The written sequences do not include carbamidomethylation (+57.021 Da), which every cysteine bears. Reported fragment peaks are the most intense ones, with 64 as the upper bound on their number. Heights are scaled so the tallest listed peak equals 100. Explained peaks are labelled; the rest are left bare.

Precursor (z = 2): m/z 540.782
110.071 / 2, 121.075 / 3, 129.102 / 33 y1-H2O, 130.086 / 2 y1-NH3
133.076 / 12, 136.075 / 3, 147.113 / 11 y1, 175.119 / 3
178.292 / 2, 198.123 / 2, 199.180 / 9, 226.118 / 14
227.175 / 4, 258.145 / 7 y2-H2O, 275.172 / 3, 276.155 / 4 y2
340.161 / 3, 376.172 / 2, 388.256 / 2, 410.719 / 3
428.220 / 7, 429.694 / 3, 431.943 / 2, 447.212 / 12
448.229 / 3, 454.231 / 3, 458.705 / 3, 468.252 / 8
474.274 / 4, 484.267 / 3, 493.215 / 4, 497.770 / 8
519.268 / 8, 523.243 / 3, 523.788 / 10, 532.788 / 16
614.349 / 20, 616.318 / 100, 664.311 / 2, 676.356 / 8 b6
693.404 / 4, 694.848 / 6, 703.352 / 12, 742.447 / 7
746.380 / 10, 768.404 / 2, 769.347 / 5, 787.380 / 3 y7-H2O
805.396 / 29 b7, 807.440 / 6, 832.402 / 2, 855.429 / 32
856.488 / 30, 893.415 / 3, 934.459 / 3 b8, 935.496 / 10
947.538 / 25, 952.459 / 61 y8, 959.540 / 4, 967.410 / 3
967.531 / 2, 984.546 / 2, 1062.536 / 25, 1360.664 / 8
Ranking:
1) KFESLAEEK - 95%
Matched intensity: 25%
Backbone bonds with an ion: 4 of 8
From protein: Hematopoietic lineage cell-specific protein (Hcls1, P49710)
Position in protein: 241-249
Taxon: Mus musculus

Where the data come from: This sample is of Mus musculus origin. Recorded for this sample: material: CD4+ effector T cells; extract: Strep-Tactin affinity purification of PD-1 complexes. The enzyme used for digestion was trypsin. Spectrometer: Orbitrap Fusion Lumos. Charge deconvolution was applied to those fragments whose charge was readable.